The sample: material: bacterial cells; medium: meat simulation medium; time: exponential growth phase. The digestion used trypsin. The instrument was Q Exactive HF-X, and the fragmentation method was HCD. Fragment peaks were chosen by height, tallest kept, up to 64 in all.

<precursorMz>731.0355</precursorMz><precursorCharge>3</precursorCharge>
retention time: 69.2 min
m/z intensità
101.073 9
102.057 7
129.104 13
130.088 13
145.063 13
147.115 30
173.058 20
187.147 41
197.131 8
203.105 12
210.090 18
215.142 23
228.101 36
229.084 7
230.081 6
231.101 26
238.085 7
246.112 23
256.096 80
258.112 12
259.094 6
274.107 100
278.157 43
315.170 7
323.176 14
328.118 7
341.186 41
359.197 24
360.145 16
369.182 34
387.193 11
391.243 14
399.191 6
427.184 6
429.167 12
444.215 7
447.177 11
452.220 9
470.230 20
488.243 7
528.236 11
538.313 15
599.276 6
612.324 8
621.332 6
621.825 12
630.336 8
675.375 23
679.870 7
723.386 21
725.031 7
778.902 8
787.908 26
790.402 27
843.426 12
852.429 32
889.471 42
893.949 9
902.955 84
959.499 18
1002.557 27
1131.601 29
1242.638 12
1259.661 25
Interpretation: N(deam)GTLTEESVQEIVDHFIMK
Match confidence: confident, 98%
Runners-up: -
PTMs: deamidation on N1
Chemical formula: C95H151N23O34S
Precursor error: +15.1 ppm
Bonds covered: 17 of 18
Order taken from the database: N1-G2
Fragment assignments:
101.073,immonium Q
102.057,immonium E
129.104,y1-H2O+
130.088,y1-NH3+
145.063,a2+
147.115,y1+
173.058,b2+
187.147,int TL-CO
197.131,int TL-H2O
203.105,int TE-CO
215.142,int TL
231.101,int TE
246.112,a3+
256.096,b3-H2O+
258.112,int QE
259.094,int EE
274.107,b3+
278.157,y2+
315.170,int SVQ
359.197,a4+
360.145,int TEE
369.182,b4-H2O+
387.193,b4+
391.243,y3+
444.215,int ESVQ
447.177,int TEES
470.230,b5-H2O+
488.243,b5+
538.313,y4+
599.276,b6-H2O+
621.332,y10-H2O++
621.825,y10-NH3++
630.336,y10++
675.375,y5+
679.870,y11++
723.386,y12++
725.031,parent-H2O+++
778.902,y13-H2O++
787.908,y13++
790.402,y6+
843.426,y14-H2O++
852.429,y14++
889.471,y7+
893.949,y15-H2O++
902.955,y15++
959.499,y16++
1002.557,y8+
1131.601,y9+
1242.638,y10-NH3+
1259.661,y10+